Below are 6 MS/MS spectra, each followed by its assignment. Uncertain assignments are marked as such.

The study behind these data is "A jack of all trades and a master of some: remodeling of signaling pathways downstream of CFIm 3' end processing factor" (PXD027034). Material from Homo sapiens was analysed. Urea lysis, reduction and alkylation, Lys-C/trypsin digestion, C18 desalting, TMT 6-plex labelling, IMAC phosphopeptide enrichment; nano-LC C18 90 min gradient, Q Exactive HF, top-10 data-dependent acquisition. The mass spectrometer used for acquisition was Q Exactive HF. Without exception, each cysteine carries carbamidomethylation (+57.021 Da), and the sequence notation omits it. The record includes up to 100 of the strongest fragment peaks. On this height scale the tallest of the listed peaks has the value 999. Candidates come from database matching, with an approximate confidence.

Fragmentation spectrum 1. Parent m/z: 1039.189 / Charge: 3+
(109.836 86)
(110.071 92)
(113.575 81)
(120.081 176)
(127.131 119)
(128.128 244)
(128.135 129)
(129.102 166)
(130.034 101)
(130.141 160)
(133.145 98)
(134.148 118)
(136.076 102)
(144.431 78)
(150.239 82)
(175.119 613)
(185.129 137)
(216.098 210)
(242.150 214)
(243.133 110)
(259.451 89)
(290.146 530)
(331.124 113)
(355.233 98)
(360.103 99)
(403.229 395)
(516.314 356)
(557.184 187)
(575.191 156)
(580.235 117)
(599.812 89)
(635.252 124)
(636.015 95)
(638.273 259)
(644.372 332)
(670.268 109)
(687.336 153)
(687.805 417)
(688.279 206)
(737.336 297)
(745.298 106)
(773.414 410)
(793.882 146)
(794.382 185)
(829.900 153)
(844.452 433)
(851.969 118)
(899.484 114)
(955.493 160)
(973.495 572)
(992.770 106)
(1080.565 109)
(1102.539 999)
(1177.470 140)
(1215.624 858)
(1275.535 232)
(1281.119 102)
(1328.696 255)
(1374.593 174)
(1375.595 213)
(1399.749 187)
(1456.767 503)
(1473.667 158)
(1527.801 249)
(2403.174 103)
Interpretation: unknown

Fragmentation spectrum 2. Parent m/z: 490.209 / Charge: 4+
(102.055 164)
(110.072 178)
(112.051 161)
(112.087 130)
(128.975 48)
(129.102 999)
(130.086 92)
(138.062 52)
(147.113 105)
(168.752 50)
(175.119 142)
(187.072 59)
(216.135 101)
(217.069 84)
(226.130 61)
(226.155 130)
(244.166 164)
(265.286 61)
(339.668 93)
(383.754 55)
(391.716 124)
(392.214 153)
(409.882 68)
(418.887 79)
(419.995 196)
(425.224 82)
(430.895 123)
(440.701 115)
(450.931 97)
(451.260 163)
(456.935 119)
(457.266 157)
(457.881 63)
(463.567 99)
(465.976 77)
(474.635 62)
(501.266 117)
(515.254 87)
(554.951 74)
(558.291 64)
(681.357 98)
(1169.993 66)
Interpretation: unknown

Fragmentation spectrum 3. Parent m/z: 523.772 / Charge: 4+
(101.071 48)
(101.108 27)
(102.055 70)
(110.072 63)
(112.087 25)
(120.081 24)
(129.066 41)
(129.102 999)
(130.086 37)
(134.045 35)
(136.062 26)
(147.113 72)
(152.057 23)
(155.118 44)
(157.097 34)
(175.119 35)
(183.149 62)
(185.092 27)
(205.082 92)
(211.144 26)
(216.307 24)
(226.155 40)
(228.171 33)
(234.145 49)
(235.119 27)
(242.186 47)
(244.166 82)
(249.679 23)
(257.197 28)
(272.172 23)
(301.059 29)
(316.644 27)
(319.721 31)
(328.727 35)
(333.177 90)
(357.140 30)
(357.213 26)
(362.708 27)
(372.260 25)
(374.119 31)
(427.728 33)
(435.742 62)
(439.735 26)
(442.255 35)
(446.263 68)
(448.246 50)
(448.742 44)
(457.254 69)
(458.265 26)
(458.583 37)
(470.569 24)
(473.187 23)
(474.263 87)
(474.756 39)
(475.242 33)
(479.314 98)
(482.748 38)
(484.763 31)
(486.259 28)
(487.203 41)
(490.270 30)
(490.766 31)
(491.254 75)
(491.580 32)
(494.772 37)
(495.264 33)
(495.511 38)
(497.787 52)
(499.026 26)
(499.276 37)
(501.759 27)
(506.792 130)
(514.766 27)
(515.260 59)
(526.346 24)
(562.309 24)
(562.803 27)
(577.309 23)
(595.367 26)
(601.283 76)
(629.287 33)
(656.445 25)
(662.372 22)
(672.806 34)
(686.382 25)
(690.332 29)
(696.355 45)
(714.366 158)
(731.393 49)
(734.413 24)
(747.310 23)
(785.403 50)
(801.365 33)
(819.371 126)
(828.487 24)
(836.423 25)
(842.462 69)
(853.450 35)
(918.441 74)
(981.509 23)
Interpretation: not identified

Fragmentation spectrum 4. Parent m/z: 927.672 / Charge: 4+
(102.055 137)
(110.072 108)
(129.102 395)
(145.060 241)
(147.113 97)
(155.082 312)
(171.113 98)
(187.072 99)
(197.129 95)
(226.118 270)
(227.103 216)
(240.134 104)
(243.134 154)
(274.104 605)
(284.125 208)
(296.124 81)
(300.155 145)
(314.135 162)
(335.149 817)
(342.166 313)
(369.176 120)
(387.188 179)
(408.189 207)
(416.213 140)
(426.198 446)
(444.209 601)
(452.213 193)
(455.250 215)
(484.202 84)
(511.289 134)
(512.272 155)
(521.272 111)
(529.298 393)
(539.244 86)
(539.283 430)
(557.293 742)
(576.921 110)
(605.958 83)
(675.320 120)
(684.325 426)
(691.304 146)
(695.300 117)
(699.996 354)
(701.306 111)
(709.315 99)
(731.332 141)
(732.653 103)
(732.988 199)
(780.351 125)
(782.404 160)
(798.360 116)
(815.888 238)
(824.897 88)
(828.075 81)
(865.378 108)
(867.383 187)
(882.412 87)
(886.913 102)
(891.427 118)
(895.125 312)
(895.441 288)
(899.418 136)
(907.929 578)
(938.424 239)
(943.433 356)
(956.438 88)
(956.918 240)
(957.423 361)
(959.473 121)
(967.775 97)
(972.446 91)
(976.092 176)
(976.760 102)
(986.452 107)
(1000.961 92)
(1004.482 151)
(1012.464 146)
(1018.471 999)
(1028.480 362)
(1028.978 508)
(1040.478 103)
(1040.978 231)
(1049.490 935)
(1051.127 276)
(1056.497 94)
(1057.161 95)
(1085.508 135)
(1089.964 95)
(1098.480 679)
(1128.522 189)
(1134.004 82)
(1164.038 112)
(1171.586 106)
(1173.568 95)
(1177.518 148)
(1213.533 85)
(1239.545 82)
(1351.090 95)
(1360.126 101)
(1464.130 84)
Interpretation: SGELGLPGAPESSTASAPGEPS[Phospho]PPSPPCRRPGPDCR
Assignment confidence: 0.65
Alternative assignments: SGELGLPGAPESSTASAPGEPSPPS[Phospho]PPCRRPGPDCR (prob. 0.35)
Source protein: DDB1- and CUL4-associated factor 10 (DCAF10, Q5QP82)
Fragment assignments for the leading candidate:
102.055: immonium E
145.060: b2
155.082: internal PG
171.113: internal LG
187.072: internal GE
226.118: internal PGA
227.103: internal PE
243.134: internal EL
274.104: b3
284.125: internal PGE
296.124: internal PES-H2O
300.155: internal GEL
314.135: internal PES
335.149: y2
369.176: b4-H2O
387.188: b4
416.213: a5
426.198: b5-H2O
444.209: b5
452.213: internal PGAPE
529.298: a6
539.244: internal PGAPES
539.283: b6-H2O
557.293: b6
675.320: y11-H2O++
684.325: y11++
701.306: y6
732.653: y19+++
732.988: y19+++ isotope
782.404: b9
815.888: y14-H2O++
824.897: y14++
907.929: y16-H3PO4++
956.918: y16++
957.423: y16++ isotope
972.446: y17-H3PO4++
976.092: y27+++
1000.961: y18-H3PO4++
1049.490: y19-H3PO4++
1051.127: y30+++
1089.964: y19-NH3++
1098.480: y19++
1128.522: y21-H3PO4++
1134.004: y20++
1164.038: y22-H3PO4++
1177.518: y21++

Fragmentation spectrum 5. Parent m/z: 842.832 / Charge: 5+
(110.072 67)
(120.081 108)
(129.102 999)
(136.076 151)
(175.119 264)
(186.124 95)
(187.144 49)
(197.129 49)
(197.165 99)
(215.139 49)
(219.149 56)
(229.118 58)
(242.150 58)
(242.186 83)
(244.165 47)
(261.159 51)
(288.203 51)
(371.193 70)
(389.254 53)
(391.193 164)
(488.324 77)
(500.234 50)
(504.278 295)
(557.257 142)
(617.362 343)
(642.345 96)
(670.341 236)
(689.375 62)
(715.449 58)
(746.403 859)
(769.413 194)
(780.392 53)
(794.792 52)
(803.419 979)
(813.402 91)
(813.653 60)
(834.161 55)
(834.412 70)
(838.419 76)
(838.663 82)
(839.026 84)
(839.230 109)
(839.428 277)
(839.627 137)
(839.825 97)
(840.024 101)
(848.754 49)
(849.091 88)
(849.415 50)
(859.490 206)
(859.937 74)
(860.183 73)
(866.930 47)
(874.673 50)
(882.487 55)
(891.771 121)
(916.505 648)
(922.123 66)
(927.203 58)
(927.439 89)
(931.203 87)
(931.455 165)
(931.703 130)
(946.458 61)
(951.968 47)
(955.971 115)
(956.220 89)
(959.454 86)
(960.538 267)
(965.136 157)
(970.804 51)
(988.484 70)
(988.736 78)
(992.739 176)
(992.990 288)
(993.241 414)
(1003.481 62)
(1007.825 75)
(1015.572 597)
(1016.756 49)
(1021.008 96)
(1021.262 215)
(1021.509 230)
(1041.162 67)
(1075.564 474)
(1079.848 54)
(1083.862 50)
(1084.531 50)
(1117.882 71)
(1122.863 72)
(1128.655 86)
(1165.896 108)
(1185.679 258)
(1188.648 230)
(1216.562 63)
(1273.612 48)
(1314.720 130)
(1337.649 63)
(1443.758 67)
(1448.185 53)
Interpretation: not identified

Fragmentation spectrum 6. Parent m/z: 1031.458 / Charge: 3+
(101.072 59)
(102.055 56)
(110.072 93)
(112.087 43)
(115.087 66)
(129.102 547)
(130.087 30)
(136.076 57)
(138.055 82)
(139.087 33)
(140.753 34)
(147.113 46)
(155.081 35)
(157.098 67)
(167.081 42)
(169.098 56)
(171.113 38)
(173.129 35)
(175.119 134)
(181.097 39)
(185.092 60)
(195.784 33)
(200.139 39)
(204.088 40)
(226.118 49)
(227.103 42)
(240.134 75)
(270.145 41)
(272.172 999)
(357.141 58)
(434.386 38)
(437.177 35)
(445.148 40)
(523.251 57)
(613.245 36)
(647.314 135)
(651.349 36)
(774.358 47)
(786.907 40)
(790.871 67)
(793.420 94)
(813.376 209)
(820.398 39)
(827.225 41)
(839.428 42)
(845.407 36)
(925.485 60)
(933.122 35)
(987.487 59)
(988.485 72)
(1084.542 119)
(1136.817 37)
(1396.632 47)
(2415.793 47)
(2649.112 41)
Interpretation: no reliable match